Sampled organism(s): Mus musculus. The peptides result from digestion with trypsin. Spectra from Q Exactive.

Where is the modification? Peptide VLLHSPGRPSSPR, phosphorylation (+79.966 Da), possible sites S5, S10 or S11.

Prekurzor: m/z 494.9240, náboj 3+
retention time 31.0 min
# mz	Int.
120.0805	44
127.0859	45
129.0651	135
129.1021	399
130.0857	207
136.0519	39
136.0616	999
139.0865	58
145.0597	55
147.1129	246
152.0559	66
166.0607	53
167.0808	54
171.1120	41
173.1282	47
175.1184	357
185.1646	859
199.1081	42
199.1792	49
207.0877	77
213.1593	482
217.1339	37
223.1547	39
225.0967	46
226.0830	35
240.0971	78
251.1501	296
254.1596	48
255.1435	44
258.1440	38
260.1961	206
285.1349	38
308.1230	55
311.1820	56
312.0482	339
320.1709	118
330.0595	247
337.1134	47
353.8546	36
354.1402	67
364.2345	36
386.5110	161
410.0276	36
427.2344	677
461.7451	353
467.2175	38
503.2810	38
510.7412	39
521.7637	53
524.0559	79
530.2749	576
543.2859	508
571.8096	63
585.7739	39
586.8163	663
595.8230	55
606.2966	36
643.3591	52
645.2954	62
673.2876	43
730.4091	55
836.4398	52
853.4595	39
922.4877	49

The ion evidence from y8++ at 427.2344, y5 at 543.2859 and y8 at 853.4595 matches a modified S5 and not a modification on S10. The observation of y8++ at 427.2344, y5 at 543.2859 and y8 at 853.4595 is consistent with S5 and inconsistent with S11. S5 bears the modification, and the peptide is VLLHS[+79.9663]PGRPSSPR.

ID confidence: 0.99
Annotation:
175.1184: y1
543.2859: y5
853.4595: y8
427.2344: y8++
386.5110: y10+++
213.1593: b2
606.2966: b11++
254.1596: y2-H2O
255.1435: y2-NH3
836.4398: y8-NH3
922.4877: y9-H3PO4
530.2749: y10-H3PO4++
586.8163: y11-H3PO4++
643.3591: y12-H3PO4++
185.1646: a2
223.1547: int. LH-CO
251.1501: int. LH
311.1820: int. PGR
364.2345: int. LLH